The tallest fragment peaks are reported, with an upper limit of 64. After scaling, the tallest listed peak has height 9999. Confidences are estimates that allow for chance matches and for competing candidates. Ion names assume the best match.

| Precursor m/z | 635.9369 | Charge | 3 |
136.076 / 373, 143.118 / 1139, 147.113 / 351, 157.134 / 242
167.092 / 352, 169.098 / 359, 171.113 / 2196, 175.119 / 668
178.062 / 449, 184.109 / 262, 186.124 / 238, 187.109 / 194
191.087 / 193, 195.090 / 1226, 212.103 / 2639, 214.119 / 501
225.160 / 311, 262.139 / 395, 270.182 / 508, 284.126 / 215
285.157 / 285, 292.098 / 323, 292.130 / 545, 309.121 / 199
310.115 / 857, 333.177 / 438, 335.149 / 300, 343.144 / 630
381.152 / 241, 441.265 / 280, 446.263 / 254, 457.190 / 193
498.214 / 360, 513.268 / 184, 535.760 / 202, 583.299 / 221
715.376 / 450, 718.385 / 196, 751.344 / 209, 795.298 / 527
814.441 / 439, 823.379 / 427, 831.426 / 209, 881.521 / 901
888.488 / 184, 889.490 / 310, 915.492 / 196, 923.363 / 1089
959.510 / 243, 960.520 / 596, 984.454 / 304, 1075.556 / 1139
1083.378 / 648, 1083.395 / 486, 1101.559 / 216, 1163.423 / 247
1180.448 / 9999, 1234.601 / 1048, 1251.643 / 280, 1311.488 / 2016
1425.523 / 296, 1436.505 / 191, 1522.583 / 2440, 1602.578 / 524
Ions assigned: 136.076 imm(Y), 143.118 a2, 171.113 b2, 175.119 y1, 184.109 int. NP-CO, 186.124 int. VN-CO, 212.103 int. NP, 214.119 int. VN, 270.182 b3, 285.157 int. AVN, 335.149 y2, 343.144 int. PNM, 457.190 int. NPNM, 498.214 y3, 795.298 y5, 923.363 y7, 1083.395 y8, 1163.423 y9-NH3, 1180.448 y9, 1311.488 y10, 1425.523 y11, 1522.583 y12
Top candidate: VAVNPNMPC[Carbamidomethyl]GAC[Carbamidomethyl]HYC[Carbamidomethyl]R (confidence 99%)
Modified residues: carbamidomethylation on C9, carbamidomethylation on C12 and carbamidomethylation on C15
Mass error: -0.7 ppm
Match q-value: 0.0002
Source protein: 2-deoxy-scyllo-inosamine dehydrogenase (tdh, A0ABY3Z938)
Species: Streptomyces rimosus
Precursor neutral mass: 1904.789 Da

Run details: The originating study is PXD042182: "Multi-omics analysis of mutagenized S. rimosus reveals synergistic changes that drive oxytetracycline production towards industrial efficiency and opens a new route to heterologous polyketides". The analysed material came from Streptomyces rimosus subsp. rimosus. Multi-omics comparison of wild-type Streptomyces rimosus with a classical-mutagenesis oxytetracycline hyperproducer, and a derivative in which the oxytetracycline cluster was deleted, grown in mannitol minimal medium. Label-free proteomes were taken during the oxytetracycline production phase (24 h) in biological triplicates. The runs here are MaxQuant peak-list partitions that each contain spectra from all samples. The sample: material: cells. Protease: trypsin. The instrument used was Q Exactive HF. The peak lists were processed by MaxQuant, which moves fragments of known charge to their 1+ m/z.